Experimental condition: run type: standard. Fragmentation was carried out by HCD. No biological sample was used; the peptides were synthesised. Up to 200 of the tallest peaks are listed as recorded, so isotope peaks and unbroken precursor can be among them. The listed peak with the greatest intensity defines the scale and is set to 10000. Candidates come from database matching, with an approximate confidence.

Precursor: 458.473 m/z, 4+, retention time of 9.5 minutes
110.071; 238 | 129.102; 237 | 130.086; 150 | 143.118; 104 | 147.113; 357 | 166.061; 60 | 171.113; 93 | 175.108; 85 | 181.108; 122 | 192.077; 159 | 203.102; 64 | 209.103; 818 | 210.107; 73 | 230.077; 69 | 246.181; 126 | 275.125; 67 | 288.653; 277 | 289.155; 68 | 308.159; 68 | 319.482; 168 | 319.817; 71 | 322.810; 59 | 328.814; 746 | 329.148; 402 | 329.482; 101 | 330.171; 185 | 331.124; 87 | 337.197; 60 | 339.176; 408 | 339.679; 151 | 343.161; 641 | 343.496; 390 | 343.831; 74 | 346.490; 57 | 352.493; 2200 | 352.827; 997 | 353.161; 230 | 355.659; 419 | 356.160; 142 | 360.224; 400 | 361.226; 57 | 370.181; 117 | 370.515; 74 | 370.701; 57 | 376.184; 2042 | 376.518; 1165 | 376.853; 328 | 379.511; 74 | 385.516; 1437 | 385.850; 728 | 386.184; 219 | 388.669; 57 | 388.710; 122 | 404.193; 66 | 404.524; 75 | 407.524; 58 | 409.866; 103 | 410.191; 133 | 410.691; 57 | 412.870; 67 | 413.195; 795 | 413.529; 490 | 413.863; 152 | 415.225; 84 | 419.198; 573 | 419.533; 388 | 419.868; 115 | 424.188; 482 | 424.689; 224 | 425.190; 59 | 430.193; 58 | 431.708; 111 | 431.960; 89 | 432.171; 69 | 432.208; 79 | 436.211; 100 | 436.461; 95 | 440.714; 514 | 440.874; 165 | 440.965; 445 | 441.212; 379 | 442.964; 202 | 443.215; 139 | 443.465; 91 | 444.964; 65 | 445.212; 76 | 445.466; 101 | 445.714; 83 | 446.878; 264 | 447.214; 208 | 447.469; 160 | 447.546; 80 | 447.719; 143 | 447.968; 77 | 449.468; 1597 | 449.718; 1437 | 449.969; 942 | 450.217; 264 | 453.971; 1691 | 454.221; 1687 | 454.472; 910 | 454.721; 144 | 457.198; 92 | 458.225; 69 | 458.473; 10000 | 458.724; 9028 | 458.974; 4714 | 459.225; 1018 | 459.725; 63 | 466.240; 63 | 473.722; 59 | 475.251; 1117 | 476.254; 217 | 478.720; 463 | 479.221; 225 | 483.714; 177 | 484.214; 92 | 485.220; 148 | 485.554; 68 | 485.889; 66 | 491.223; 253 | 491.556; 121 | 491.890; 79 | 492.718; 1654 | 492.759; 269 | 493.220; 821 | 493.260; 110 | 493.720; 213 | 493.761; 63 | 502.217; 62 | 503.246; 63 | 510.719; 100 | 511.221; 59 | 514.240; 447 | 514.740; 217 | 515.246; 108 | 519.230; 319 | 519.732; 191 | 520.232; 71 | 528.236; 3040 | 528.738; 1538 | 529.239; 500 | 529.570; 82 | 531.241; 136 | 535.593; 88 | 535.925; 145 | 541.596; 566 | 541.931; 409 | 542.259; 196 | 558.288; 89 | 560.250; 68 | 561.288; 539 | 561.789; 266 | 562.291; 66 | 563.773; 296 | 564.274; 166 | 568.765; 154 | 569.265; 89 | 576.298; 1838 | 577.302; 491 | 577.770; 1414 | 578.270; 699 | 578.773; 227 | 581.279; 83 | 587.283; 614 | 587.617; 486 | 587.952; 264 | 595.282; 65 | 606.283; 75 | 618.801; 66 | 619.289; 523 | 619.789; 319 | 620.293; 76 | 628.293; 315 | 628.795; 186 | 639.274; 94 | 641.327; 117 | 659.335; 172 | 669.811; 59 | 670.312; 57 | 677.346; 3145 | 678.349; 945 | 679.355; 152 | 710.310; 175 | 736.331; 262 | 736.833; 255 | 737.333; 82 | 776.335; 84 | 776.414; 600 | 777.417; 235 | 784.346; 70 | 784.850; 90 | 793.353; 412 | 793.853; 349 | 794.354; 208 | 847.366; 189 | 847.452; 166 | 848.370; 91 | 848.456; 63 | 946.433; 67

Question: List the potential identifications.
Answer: AHKEEDHHAVTTDNVK (confidence 99%)

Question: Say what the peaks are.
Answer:
imm. H: 110.071
y1-H2O: 129.102
y1-NH3: 130.086
int(AV-CO): 143.118
y1: 147.113
int(AV): 171.113
int(TT-CO): 175.108
a2: 181.108
int(TT): 203.102
b2: 209.103
b2 13C: 210.107
int(DN): 230.077
y2: 246.181
int(HH): 275.125
y5 2+: 288.653
y5 2+ 13C: 289.155
b8 3+: 328.814
b8 3+ 13C: 329.148
b8 3+ 13C2: 329.482
y6-H2O 2+: 330.171
int(TDN): 331.124
b3: 337.197
y6 2+: 339.176
y6 2+ 13C: 339.679
b9 3+: 352.493
b9 3+ 13C: 352.827
b9 3+ 13C2: 353.161
b6 2+: 355.659
b6 2+ 13C: 356.160
y3: 360.224
y3 13C: 361.226
b10 3+: 385.516
b10 3+ 13C: 385.850
b10 3+ 13C2: 386.184
y7 2+: 388.710
y11 3+: 412.870
y8-H2O 2+: 415.225
b11 3+: 419.198
b11 3+ 13C: 419.533
b11 3+ 13C2: 419.868
b7 2+: 424.188
b7 2+ 13C: 424.689
b7 2+ 13C2: 425.190
int(TDNV): 430.193
int(TTDN): 432.171
y15 4+: 440.714
y15 4+ 13C: 440.965
y15 4+ 13C2: 441.212
p-H2O 4+: 453.971
p-NH3 4+: 454.221
p-NH3 4+ 13C: 454.472
p-NH3 4+ 13C2: 454.721
p 4+: 458.473
p 4+ 13C: 458.724
p 4+ 13C2: 458.974
p 4+ 13C3: 459.225
b4: 466.240
y4: 475.251
y4 13C: 476.254
b8-H2O 2+: 483.714
b8-H2O 2+ 13C: 484.214
b13 3+: 491.223
b13 3+ 13C: 491.556
b13 3+ 13C2: 491.890
b8 2+: 492.718
y9 2+: 492.759
b8 2+ 13C: 493.220
y9 2+ 13C: 493.260
b8 2+ 13C2: 493.720
y9 2+ 13C2: 493.761
int(KEED): 502.217
b9-H2O 2+: 519.230
b9-H2O 2+ 13C: 519.732
b9-H2O 2+ 13C2: 520.232
b9 2+: 528.236
b9 2+ 13C: 528.738
b9 2+ 13C2: 529.239
y14 3+: 541.596
y14 3+ 13C: 541.931
y5-H2O: 558.288
y10 2+: 561.288
y10 2+ 13C: 561.789
y10 2+ 13C2: 562.291
b10-H2O 2+: 568.765
b10-H2O 2+ 13C: 569.265
y5: 576.298
y5 13C: 577.302
b10 2+: 577.770
b10 2+ 13C: 578.270
b10 2+ 13C2: 578.773
y15 3+: 587.283
y15 3+ 13C: 587.617
y15 3+ 13C2: 587.952
b5: 595.282
y11 2+: 618.801
b11-H2O 2+: 619.289
b11-H2O 2+ 13C: 619.789
b11-H2O 2+ 13C2: 620.293
b11 2+: 628.293
b11 2+ 13C: 628.795
y6-H2O: 659.335
b12-H2O 2+: 669.811
b12-H2O 2+ 13C: 670.312
y6: 677.346
y6 13C: 678.349
y6 13C2: 679.355
b6: 710.310
b13 2+: 736.331
b13 2+ 13C: 736.833
b13 2+ 13C2: 737.333
y7: 776.414
y7 13C: 777.417
b14-H2O 2+: 784.346
b14-H2O 2+ 13C: 784.850
b14 2+: 793.353
b14 2+ 13C: 793.853
b14 2+ 13C2: 794.354
b7: 847.366
y8: 847.452
b7 13C: 848.370
y8 13C: 848.456